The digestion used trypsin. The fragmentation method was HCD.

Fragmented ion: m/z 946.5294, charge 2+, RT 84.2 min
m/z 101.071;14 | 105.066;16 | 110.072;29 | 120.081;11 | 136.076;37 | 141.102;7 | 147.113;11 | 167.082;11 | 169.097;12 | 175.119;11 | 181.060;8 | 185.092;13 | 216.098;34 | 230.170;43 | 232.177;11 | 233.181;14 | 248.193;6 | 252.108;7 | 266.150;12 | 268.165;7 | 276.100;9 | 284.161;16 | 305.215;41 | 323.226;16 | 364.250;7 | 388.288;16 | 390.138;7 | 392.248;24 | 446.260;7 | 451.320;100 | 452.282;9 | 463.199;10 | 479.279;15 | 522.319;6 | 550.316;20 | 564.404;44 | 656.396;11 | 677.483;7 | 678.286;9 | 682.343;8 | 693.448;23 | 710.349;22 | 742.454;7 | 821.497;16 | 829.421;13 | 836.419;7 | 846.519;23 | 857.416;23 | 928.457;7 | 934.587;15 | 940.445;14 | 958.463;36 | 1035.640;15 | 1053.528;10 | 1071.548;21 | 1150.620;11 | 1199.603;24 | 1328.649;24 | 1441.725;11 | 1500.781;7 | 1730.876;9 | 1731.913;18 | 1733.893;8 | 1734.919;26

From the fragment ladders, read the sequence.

The precursor appears at m/z 946.5294 with charge 2+; its neutral mass is 1891.044 Da.

y ladder from the C-terminus, baseline water + proton = 19.018:
y1 451.320: +432.302 = K(+304.21)
y2 564.404: +113.084 = L/I
y3 693.448: +129.044 = E
y5 934.587: +241.139 = a gap that could be L/I + Q
y6 1035.640: +101.053 = T
Intact peptide (MH+) less the final y ion: 856.41 = a stretch that the mass alone does not identify

Reading from the N-terminal end, the b series starts at a proton (1.007):
b1 392.248: +391.241 = S with the terminal +304.21
b2 479.279: +87.031 = S
b3 550.316: +71.037 = A
b4 710.349: +160.033 = C(+57.02)
b5 857.416: +147.067 = F
b6 958.463: +101.047 = T
b7 1071.548: +113.085 = L/I
b8 1199.603: +128.055 = Q
b9 1328.649: +129.046 = E
b10 1441.725: +113.076 = L/I
Delta mass, final b ion to full peptide (MH+ minus water): 432.32 = K(+304.21)

Result: (+304.21)-SSAC(+57.02)FTLQELK(+304.21), 1891.037 Da (calculated). The ladders do not distinguish L from I.

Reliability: almost certain
Assignments:
m/z 451.320: y(1)
m/z 564.404: y(2)
m/z 693.448: y(3)
m/z 934.587: y(5)
m/z 1035.640: y(6)
m/z 392.248: b(1)
m/z 479.279: b(2)
m/z 550.316: b(3)
m/z 710.349: b(4)
m/z 857.416: b(5)
m/z 958.463: b(6)
m/z 1071.548: b(7)
m/z 1199.603: b(8)
m/z 1328.649: b(9)
m/z 1441.725: b(10)
m/z 940.445: b(6)-H2O
m/z 1053.528: b(7)-H2O
m/z 364.250: a(1)
m/z 522.319: a(3)
m/z 829.421: a(5)
m/z 101.071: Imm-Q
m/z 120.081: Imm-F
m/z 305.215: intact tag